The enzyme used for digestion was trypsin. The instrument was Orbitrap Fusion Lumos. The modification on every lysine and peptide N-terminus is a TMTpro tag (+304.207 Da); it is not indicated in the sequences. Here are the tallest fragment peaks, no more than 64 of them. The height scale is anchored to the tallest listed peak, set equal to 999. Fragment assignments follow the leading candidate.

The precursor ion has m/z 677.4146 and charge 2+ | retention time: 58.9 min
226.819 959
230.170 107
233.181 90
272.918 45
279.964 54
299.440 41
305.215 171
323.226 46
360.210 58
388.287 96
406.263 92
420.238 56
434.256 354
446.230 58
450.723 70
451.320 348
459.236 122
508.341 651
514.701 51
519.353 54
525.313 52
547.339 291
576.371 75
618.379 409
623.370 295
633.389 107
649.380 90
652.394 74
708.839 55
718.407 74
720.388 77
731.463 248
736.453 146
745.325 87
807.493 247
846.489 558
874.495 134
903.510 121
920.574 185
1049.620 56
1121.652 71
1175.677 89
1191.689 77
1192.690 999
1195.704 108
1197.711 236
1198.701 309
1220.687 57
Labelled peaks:
* 508.341 = y2
* 846.489 = b5
* 618.379 = b3
* 434.256 = b1
* 451.320 = y1
* 623.370 = y3
* 547.339 = b2
* 731.463 = b4
* 807.493 = y5
* 920.574 = y6
* 305.215 = tag ion
* 736.453 = y4
* 903.510 = b6
* 406.263 = a1
Best candidate: Q[Deamidated]LALDGK - low; else Q[Deamidated]LAIDGK - low
Leucine and isoleucine cannot be told apart here.
Measured neutral mass: 1352.815 Da